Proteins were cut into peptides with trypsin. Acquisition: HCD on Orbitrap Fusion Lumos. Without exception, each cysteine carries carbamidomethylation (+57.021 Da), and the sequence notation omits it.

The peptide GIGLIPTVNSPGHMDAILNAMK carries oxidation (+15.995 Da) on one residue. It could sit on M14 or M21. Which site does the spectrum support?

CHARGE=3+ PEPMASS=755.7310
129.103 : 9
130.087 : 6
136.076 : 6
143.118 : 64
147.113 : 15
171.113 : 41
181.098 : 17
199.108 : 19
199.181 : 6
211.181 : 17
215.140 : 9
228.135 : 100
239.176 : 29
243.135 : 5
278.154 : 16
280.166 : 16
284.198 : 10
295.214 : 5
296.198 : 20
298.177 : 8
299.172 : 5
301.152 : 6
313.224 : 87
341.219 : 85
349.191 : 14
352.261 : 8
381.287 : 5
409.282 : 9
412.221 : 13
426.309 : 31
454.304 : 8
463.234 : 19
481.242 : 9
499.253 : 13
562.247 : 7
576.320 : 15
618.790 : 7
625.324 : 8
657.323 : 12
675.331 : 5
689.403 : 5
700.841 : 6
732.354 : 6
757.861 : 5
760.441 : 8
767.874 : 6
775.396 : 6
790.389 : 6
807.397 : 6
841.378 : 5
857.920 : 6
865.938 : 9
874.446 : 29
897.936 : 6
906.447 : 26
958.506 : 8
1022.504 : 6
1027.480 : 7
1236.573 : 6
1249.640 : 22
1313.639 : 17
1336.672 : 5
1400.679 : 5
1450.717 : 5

The evidence from y2+ at 278.154, y4+ at 463.234 and y5+ at 576.320 fits M14 and not M21. The location is M14: GIGLIPTVNSPGHM(ox)DAILNAMK.

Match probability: 99%
Fragment assignments: {"y1+": 147.113, "y2+": 278.154, "y3+": 349.191, "y4+": 463.234, "y5+": 576.320, "y6+": 689.403, "y7+": 760.441, "y9+": 1022.504, "y12+": 1313.639, "y12++": 657.323, "y13+": 1400.679, "y13++": 700.841, "y14++": 757.861, "y15++": 807.397, "y16++": 857.920, "y17++": 906.447, "b2+": 171.113, "b3+": 228.135, "b4+": 341.219, "b5+": 454.304, "y1-H2O+": 129.103, "y1-NH3+": 130.087, "y9-CH4SO+": 958.506, "y12-CH4SO+": 1249.640, "y12-CH4SO++": 625.324, "y13-CH4SO+": 1336.672, "y14-CH4SO+": 1450.717, "y15-CH4SO++": 775.396, "y17-CH4SO++": 874.446, "y17-NH3++": 897.936, "a2+": 143.118, "a4+": 313.224, "a5+": 426.309, "internal PT-H2O": 181.098, "internal PT": 199.108, "internal PTV-H2O": 280.166, "internal IGL": 284.198, "internal PTV": 298.177, "internal LNA": 299.172, "internal VNS": 301.152, "internal PTVN": 412.221, "internal PTVNS": 499.253}